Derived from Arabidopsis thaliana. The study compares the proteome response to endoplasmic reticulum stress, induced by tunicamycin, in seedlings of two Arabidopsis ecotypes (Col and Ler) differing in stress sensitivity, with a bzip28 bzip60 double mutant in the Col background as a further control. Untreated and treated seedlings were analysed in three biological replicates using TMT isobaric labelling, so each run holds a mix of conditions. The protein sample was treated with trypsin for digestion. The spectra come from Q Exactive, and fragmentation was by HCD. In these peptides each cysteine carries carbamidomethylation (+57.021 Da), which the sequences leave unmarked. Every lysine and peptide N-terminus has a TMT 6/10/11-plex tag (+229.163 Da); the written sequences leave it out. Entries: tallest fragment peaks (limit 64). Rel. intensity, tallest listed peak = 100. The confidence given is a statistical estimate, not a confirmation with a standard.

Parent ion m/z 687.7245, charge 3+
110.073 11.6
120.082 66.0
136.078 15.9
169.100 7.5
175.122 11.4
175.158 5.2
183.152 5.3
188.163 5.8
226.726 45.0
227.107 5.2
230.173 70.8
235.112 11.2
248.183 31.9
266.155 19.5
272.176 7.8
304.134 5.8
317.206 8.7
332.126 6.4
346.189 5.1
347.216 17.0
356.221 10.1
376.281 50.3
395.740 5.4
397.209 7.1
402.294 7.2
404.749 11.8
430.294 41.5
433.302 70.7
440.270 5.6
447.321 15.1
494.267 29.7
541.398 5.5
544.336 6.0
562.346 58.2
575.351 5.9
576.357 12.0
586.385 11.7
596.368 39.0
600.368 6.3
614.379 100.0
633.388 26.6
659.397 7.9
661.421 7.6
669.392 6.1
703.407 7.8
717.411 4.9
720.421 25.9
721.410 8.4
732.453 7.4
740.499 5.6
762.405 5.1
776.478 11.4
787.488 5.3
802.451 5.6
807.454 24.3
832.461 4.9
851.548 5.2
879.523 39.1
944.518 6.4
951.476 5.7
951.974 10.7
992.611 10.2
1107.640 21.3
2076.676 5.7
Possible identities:
1) SLPSPPAIDFSSAEGK (99%)
Mods: only the fixed ones
Elemental formula: C87[13C]8H151N19[15N]2O29
Calculated monoisotopic mass: 2060.1196 Da
Bonds covered: 12 of 15
Ion assignments: [(376.281, "y1"), (433.302, "y2"), (562.346, "y3"), (633.388, "y4"), (720.421, "y5"), (807.454, "y6"), (317.206, "b1"), (430.294, "b2"), (614.379, "b4"), (879.523, "b7"), (992.611, "b8"), (1107.640, "b9"), (544.336, "y3-H2O"), (596.368, "b4-H2O"), (402.294, "a2"), (586.385, "a4"), (169.100, "internal-PA"), (235.112, "internal-FS"), (266.155, "internal-PPA"), (397.209, "internal-PAID"), (494.267, "internal-PPAID"), (120.082, "Imm-F"), (230.173, "tag ion")]